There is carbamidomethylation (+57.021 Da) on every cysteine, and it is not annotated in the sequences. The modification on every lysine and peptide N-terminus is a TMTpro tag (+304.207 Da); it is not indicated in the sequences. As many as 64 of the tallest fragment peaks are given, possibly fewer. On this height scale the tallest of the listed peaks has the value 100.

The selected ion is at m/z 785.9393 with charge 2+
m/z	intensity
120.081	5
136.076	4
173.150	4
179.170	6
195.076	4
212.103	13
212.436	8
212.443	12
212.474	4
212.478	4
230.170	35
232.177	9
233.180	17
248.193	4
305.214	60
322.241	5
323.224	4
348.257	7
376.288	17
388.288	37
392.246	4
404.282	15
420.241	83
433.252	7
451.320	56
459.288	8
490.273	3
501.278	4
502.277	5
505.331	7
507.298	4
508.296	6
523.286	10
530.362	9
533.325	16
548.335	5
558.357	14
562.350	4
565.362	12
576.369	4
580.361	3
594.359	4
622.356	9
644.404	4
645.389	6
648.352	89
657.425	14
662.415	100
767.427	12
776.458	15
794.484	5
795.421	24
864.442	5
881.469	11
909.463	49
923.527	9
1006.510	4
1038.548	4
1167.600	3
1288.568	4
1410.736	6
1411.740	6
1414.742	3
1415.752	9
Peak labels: 451.32 y1, 565.36 y2, 662.42 y3, 776.46 y4, 923.53 y5, 1038.55 y6, 420.24 b1, 533.33 b2, 648.35 b3, 795.42 b4, 909.46 b5, 1006.51 b6, 548.34 y2-NH3, 644.40 y3-H2O, 645.39 y3-NH3, 392.25 a1, 505.33 a2, 767.43 a4, 881.47 a5, 212.10 int NP, 120.08 imm F, 305.21 cleaved tag
Possible peptides: {"DLDFNPNK": "99%"}
Mods: only the fixed ones
Precursor error: -0.5 ppm
Bonds covered: 7 of 7
Species: Rattus norvegicus
Stretches of unproven order: none

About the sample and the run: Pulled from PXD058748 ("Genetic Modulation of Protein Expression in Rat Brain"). Species of origin: Rattus norvegicus. The sample: material: whole brain. Proteins were digested with trypsin. Instrument: Orbitrap Fusion, HCD.